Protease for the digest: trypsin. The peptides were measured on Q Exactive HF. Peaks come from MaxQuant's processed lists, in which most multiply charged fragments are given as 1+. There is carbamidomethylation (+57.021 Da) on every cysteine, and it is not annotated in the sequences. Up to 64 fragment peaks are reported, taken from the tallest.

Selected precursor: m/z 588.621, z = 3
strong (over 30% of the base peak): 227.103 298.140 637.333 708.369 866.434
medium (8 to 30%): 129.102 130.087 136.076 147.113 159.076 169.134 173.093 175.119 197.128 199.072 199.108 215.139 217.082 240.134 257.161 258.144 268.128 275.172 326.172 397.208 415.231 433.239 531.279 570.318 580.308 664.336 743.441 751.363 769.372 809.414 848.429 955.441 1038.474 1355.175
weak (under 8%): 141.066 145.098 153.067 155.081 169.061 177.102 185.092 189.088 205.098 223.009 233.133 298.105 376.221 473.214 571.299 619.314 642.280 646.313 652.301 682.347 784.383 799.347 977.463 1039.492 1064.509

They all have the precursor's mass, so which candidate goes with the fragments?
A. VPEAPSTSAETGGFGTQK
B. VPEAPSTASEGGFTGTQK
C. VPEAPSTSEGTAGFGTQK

Answer: C

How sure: secure
Explained peaks: {"y1 +K": 147.113, "y2 +Q": 275.172, "y3 +T": 376.221, "y4 +G": 433.239, "y5 +F": 580.308, "y6 +G": 637.333, "y7 +A": 708.369, "y8 +T": 809.414, "y9 +G": 866.434, "b2 +VP": 197.128, "b3 +E": 326.172, "b4 +A": 397.208, "b7 +PST": 682.347, "b8 +S": 769.372, "b10 +EG": 955.441, "y1-H2O": 129.102, "y1-NH3": 130.087, "y2-H2O": 257.161, "y2-NH3": 258.144, "y4-H2O": 415.231, "y6-H2O": 619.314, "y9-H2O": 848.429, "y10-H2O": 977.463, "y11-H2O": 1064.509, "b7-H2O": 664.336, "b8-H2O": 751.363, "b11-H2O": 1038.474, "a2": 169.134, "internal-GT-H2O": 141.066, "internal-TA-CO": 145.098, "internal-TA-H2O": 155.081, "internal-GT": 159.076, "internal-TA": 173.093, "internal-GF-CO": 177.102, "internal-PS": 185.092, "internal-ST": 189.088, "internal-SE-H2O": 199.072, "internal-PE-CO": 199.108, "internal-GF": 205.098, "internal-SE": 217.082, "internal-PE": 227.103, "internal-PEA": 298.140}